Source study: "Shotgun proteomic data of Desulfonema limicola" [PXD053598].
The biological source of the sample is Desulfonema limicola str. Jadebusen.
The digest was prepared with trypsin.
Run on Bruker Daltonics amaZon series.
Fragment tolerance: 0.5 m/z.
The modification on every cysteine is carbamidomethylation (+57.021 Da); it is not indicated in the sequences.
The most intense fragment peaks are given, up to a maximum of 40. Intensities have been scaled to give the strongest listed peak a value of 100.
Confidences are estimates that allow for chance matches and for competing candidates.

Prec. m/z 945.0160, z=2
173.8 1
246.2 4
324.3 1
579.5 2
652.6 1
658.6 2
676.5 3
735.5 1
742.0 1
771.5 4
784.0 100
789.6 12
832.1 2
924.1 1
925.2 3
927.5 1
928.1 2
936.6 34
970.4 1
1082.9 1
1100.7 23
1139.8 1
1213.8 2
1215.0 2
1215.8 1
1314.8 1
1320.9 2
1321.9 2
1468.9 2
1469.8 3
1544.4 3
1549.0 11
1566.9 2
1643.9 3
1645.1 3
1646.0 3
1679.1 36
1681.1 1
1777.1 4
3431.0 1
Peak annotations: {"1679.1": "y15", "1100.7": "y9 or b11", "789.6": "y6 or b8", "1549.0": "y14-NH3", "246.2": "y2", "1645.1": "b15 M+1", "676.5": "b7", "1643.9": "b15", "658.6": "b7-H2O", "1468.9": "y13", "324.3": "b3"}
Peptide matches:
  LPLPPGTLPTLWQNDAR (secure)
Elemental formula: C87H137N23O24
Calculated mass: 1888.0207 Da
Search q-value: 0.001
From protein: Propionate-CoA ligase (prpE2, A0A975BCD6)